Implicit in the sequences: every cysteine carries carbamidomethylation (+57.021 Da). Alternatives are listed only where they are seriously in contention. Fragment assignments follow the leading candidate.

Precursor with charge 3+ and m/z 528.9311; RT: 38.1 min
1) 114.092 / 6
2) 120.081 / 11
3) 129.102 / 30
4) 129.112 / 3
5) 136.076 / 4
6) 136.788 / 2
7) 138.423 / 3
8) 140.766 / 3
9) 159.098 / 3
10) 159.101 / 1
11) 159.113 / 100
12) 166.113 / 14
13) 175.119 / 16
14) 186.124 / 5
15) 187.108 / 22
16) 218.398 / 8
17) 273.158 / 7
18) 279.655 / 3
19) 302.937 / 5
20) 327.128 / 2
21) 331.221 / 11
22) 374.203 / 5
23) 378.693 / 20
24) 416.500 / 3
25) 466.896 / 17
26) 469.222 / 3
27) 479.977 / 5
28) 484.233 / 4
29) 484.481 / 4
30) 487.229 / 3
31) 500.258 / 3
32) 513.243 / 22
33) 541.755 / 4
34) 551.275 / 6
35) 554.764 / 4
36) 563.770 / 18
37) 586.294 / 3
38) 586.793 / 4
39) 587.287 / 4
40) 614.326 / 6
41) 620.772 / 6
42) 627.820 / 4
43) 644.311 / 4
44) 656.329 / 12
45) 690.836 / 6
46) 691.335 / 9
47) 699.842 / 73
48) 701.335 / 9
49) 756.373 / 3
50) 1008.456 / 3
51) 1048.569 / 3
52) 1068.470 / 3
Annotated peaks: 175.12 = y1 +R, 331.22 = y2 +R, 166.11 = y2²⁺, 756.37 = y5 +FYD, 378.69 = y5²⁺, 513.24 = y8²⁺ +PGD, 563.77 = y9²⁺ +T, 627.82 = y10²⁺ +K, 656.33 = y11²⁺ +G, 699.84 = y12²⁺ +S, 466.90 = y12³⁺, 187.11 = b2 +SV, 1008.46 = y8-NH3, 554.76 = y9-H2O²⁺, 690.84 = y12-H2O²⁺, 691.34 = y12-NH3²⁺, 159.11 = a2, 186.12 = int. GK, 273.16 = int. SGK, 374.20 = int. SGKT, 120.08 = imm(F), 129.11 = imm(R), 136.08 = imm(Y)
Call: SVSGKTPGDFYDRR
Conf.: 0.99
PTMs: none
Formula: C68H105N21O23
Intensity explained: 73%
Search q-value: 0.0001
Taxon: Homo sapiens
Neutral mass: 1583.771 Da
Residues the ladder does not order: S1-V2, P7-D9, F10-D12

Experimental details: Sample source (organism): Homo sapiens. Experimental condition: strain: HEK293; material: cells; extract: FLAG immunoprecipitation. Digest: trypsin. Setup: Q Exactive HF, HCD.